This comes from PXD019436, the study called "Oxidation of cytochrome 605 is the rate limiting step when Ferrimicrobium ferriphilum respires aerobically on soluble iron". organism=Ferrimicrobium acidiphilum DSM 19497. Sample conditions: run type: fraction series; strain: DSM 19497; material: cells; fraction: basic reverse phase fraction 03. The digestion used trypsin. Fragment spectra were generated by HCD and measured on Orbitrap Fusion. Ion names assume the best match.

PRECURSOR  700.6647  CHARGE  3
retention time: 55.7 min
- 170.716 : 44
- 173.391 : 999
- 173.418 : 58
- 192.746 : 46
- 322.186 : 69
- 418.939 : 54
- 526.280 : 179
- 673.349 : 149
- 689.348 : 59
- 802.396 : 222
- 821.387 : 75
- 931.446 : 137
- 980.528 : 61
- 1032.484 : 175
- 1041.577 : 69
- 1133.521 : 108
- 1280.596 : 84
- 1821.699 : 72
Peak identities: y2+ 322.186; y4+ 526.280; y5+ 673.349; y6+ 802.396; y7+ 931.446; y8+ 1032.484; y9+ 1133.521; y10+ 1280.596; b6+ 689.348
Interpretation: FAEEIVMFTTEEFGFFR [99%]
Formula: C100H138N20O28S
Monoisotopic mass: 2098.9710 Da
Precursor error: +0.6 ppm
Share of listed intensity explained: 44%
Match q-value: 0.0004
Source protein: Argininosuccinate lyase (argH, A0A0D8FQB4)
Position in protein: 251-267
Organism: Ferrimicrobium acidiphilum